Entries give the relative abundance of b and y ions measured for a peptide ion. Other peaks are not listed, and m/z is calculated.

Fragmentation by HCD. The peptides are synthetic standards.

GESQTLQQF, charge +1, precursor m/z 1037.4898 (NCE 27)
166.086;262 = y1
187.071;214 = b2
274.103;143 = b3
294.145;619 = y2
402.162;262 = b4
422.203;809 = y3
503.210;619 = b5
535.287;274 = y4
616.294;999 = b6
636.335;238 = y5
744.352;714 = b7
764.394;71 = y6
851.426;95 = y7
872.411;511 = b8

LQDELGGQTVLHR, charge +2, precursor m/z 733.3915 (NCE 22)
175.119;300 = y1
242.150;460 = b2
312.178;380 = y2
357.177;230 = b3
425.262;500 = y3
486.219;340 = b4
490.785;20 = y9++
524.330;110 = y4
555.307;200 = y10++
599.304;260 = b5
612.820;440 = y11++
656.325;80 = b6
676.849;220 = y12++
713.346;40 = b7
753.437;90 = y6
810.458;300 = y7
841.405;80 = b8
867.480;999 = y8
942.453;30 = b9
980.564;380 = y9
1041.521;100 = b10
1109.606;140 = y10
1154.605;90 = b11
1224.633;460 = y11
1291.664;160 = b12

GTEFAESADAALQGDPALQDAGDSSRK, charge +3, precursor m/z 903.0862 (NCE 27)
147.113;20 = y1
159.076;180 = b2
288.119;350 = b3
360.685;20 = y7++
390.246;20 = y3
418.199;30 = y8++
435.187;150 = b4
477.278;190 = y4
482.228;30 = y9++
506.225;180 = b5
538.770;40 = y10++
574.289;20 = y11++
592.305;20 = y5
622.815;440 = y12++
635.267;120 = b6
649.326;90 = y6
680.329;60 = y13++
708.839;250 = y14++
720.363;240 = y7
722.299;50 = b7
772.869;230 = y15++
793.336;50 = b8
829.411;390 = y16++
835.390;130 = y8
864.929;310 = y17++
900.448;350 = y18++
908.363;30 = b9
957.961;539 = y19++
963.449;120 = y9
979.400;30 = b10
993.480;490 = y20++
1036.996;999 = y21++
1050.438;40 = b11
1076.533;70 = y10
1101.517;919 = y22++
1137.036;899 = y23++
1163.521;30 = b12
1210.570;380 = y24++
1244.623;709 = y12
1275.091;100 = y25++
1359.650;40 = y13
1416.671;180 = y14
1544.730;70 = y15
1657.814;40 = y16

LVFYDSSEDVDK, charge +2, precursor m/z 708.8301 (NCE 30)
147.113;40 = y1
213.160;699 = b2
262.140;120 = y2
360.228;140 = b3
361.208;100 = y3
476.235;130 = y4
529.220;20 = y9++
602.754;40 = y10++
605.278;80 = y5
692.310;140 = y6
779.342;410 = y7
894.369;839 = y8
1057.432;679 = y9
1204.500;999 = y10
1303.569;60 = y11

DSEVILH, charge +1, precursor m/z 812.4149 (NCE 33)
156.077;819 = y1
203.066;60 = b2
269.161;619 = y2
332.109;739 = b3
382.245;180 = y3
431.177;999 = b4
481.313;50 = y4
544.261;280 = b5
610.356;10 = y5
657.345;40 = b6
697.388;30 = y6

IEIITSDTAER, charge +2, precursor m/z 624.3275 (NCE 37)
175.119;200 = y1
243.134;999 = b2
304.162;20 = y2
356.218;150 = b3
375.199;30 = y3
476.246;350 = y4
591.273;70 = y5
678.305;210 = y6
779.353;709 = y7
892.437;460 = y8
1005.521;310 = y9
1134.564;80 = y10

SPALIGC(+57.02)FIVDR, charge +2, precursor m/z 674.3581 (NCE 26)
175.119;50 = y1
185.092;90 = b2
256.129;350 = b3
290.146;40 = y2
369.213;450 = b4
389.214;50 = y3
482.297;230 = b5
490.255;20 = y8++
502.298;30 = y4
539.319;30 = b6
546.797;20 = y9++
582.316;10 = y10++
630.842;100 = y11++
649.367;50 = y5
699.349;10 = b7
809.397;120 = y6
846.418;10 = b8
866.419;999 = y7
959.502;20 = b9
979.503;589 = y8
1092.587;160 = y9
1163.624;110 = y10

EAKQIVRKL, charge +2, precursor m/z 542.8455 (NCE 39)
132.102;120 = y1
201.087;30 = b2
260.197;70 = y2
416.298;190 = y3
442.806;160 = y7++
457.241;80 = b4
477.298;90 = b8++
478.324;80 = y8++
515.366;460 = y4
628.450;809 = y5
756.509;999 = y6
825.494;40 = b7
884.604;190 = y7

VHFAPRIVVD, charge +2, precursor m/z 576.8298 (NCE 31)
233.113;30 = y2
237.135;769 = b2
354.701;10 = b6++
384.203;220 = b3
411.243;40 = b7++
455.240;40 = b4
460.777;130 = b8++
510.311;80 = b9++
527.296;599 = y9++
698.420;180 = y6
769.457;310 = y7
821.478;20 = b7
916.525;999 = y8
920.547;30 = b8
1053.584;20 = y9

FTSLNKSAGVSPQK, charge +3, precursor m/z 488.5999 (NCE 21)
249.123;200 = b2
372.224;20 = y3
459.256;60 = y4
508.280;60 = y10++
558.325;20 = y5
564.822;60 = y11++
608.338;999 = y12++
615.346;80 = y6
658.862;280 = y13++
686.383;20 = y7
773.415;30 = y8
906.468;20 = b9

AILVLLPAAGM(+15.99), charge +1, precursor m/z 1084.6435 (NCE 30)
166.053;20 = y1
185.128;60 = b2
223.075;40 = y2
294.112;130 = y3
298.213;270 = b3
365.149;40 = y4
397.281;599 = b4
462.202;999 = y5
510.365;500 = b5
575.286;150 = y6
623.449;70 = b6